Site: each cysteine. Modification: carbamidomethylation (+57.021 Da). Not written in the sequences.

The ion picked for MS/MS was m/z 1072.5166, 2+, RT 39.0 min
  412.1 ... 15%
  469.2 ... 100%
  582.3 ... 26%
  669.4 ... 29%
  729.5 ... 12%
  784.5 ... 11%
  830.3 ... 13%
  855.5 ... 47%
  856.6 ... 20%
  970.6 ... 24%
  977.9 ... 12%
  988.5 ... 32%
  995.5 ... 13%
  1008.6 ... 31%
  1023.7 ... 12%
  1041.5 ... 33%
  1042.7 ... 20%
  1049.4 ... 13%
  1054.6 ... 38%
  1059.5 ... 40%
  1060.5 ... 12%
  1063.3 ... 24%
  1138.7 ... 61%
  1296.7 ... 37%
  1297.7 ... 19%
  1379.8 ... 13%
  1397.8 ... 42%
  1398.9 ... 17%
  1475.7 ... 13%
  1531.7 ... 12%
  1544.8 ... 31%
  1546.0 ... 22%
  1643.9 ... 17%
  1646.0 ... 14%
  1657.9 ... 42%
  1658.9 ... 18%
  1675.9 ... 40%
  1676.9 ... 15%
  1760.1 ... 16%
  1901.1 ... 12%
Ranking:
1. AGGTVDVM[Oxidation]TGTAPDADTVPQPK - confident, 99%
Formula: C89H146N24O35S | Monoisotopic mass: 2143.0103 Da | Error: +3.9 ppm | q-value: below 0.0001 | Observed mass: 2143.019 Da | Stretches of unproven order: A1-G2, G3-D6, G10-T11, A12-P13, T17-V18, P19-Q20, P21-K22
Assigned peaks: 469.2 y4, 582.3 b7-H2O, 669.4 y6, 729.5 b8-H2O, 784.5 y7, 855.5 y8, 856.6 y8 iso1, 970.6 y9, 988.5 b11-H2O, 1008.6 y20++, 1059.5 b12-H2O, 1060.5 b12-H2O iso1, 1138.7 y11, 1296.7 y13, 1297.7 y13 iso1, 1379.8 y14-H2O, 1397.8 y14, 1398.9 y14 iso1, 1475.7 b16, 1544.8 y15, 1546.0 y15 iso1, 1643.9 y16, 1657.9 b18-H2O, 1658.9 b18-H2O iso1, 1675.9 b18, 1676.9 b18 iso1, 1901.1 b20

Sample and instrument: Material from Cutibacterium granulosum DSM 20700 was analysed. Protease: trypsin. Instrument = Orbitrap Fusion Lumos; fragmentation = CID. MS2 resolution: low (0.5 m/z tolerance).